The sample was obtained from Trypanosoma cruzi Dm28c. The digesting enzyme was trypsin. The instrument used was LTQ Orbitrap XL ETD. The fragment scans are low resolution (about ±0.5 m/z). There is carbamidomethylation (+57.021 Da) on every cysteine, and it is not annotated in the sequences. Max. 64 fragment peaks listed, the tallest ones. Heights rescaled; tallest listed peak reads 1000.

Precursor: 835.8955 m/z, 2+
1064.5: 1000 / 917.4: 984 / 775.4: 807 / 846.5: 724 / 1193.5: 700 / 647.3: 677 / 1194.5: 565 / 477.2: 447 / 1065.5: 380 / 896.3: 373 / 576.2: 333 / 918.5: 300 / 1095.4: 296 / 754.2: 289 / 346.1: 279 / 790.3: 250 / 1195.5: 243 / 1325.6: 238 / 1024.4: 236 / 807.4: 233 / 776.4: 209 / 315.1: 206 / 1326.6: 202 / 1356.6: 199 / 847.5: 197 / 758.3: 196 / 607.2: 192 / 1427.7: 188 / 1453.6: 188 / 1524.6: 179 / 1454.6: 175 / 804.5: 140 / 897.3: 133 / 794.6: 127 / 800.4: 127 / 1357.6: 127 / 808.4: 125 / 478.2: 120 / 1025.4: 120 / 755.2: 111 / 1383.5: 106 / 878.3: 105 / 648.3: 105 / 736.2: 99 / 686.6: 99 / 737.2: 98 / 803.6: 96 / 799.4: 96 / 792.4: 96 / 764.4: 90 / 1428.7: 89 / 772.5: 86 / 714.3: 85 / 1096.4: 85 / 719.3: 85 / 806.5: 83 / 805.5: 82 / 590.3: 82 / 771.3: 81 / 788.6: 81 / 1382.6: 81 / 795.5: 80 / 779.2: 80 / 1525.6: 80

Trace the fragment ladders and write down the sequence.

Precursor m/z = 835.8955, charge = 2+, neutral mass = 1669.776 Da.

y series read C-terminus first; origin at water plus a proton (19.018):
y(n) 346.1: +327.1 = a stretch of undetermined residues
y(n) 477.2: +131.1 = M
y(n) 576.2: +99.0 = V
y(n) 647.3: +71.1 = A
y(n) 775.4: +128.1 = K/Q
y(n) 846.5: +71.1 = A
y(n) 917.4: +70.9 = A
y(n) 1064.5: +147.1 = F
y(n) 1193.5: +129.0 = E
y(n) 1356.6: +163.1 = Y
y(n) 1427.7: +71.1 = A
Intact peptide (MH+) less the final y ion: 243.1 = possibly D + K/Q, or E + N, or G + W, or R + S (order not shown)

b ladder from the N-terminus, baseline proton = 1.007:
b(n) 315.1: +314.1 = possibly K/Q + W (order not shown)
b(n) 607.2: +292.1 = possibly E + Y (order not shown)
b(n) 754.2: +147.0 = F
b(n) 896.3: +142.1 = a gap consistent with A + A
b(n) 1024.4: +128.1 = K/Q
b(n) 1095.4: +71.0 = A
b(n) 1325.6: +230.2 = possibly D + D, or E + T, or M + V (order not shown)
b(n) 1382.6: +57.0 = G
b(n) 1453.6: +71.0 = A
b(n) 1524.6: +71.0 = A
From the last b ion to the whole peptide (MH+ - H2O): 128.2 = K/Q

From these steps alone: (243.1 Da)AYEFAA(K/Q)AVMGAA(K/Q).

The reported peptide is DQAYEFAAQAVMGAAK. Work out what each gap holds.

- DQ: calculated 243.086, observed 243.1
Calculated mass 1669.777 Da; observed 1669.776 Da.

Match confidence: high, 99%
Identified fragments: b3 315.1 | y4 346.1 | y5 477.2 | y6 576.2 | b5 607.2 | y7 647.3 | y7 13C 648.3 | y14^2 714.3 | b6-H2O 736.2 | b6 754.2 | b6 13C 755.2 | y8-NH3 758.3 | y8 775.4 | y8 13C 776.4 | y9 846.5 | y9 13C 847.5 | b8-H2O 878.3 | b8 896.3 | b8 13C 897.3 | y10 917.4 | y10 13C 918.5 | b9 1024.4 | b9 13C 1025.4 | y11 1064.5 | y11 13C 1065.5 | b10 1095.4 | b10 13C 1096.4 | y12 1193.5 | b12 1325.6 | b12 13C 1326.6 | y13 1356.6 | y13 13C 1357.6 | b13 1382.6 | y14 1427.7 | y14 13C 1428.7 | b14 1453.6 | b14 13C 1454.6 | b15 1524.6 | b15 13C 1525.6